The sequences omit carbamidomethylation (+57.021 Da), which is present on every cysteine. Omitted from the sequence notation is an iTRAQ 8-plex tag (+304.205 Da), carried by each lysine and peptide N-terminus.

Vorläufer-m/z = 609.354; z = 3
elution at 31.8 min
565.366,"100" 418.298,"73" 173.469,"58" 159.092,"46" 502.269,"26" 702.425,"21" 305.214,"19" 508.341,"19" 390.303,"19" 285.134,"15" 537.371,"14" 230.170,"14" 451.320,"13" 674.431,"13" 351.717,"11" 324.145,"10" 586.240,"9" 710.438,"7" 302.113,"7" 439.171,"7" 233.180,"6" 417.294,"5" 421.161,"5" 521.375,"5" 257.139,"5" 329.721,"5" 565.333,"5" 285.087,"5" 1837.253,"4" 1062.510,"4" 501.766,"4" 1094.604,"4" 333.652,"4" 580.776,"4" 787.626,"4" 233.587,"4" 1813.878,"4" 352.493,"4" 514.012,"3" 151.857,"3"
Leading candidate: IFHWDLTTGK - 0.99
Modified residues: only the fixed ones; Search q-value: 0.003; Protein's organism: Saccharomyces cerevisiae; Stretches of unproven order: W4-D5
Explained peaks:
159.092  imm. W
257.139  int(FH-28)
285.134  int(FH)
302.113  int(WD)
305.214  tag ion
324.145  int(HW)
351.717  b3^2
390.303  a1
418.298  b1
439.171  int(HWD)
451.320  y1
502.269  b5^2
508.341  y2
537.371  a2
565.366  b2
586.240  int(FHWD)
674.431  a3
702.425  b3
710.438  y4

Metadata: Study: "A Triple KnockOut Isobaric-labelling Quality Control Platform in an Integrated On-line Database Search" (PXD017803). The sample was taken from Saccharomyces cerevisiae. The digest was prepared with trypsin. Dissociation method: HCD.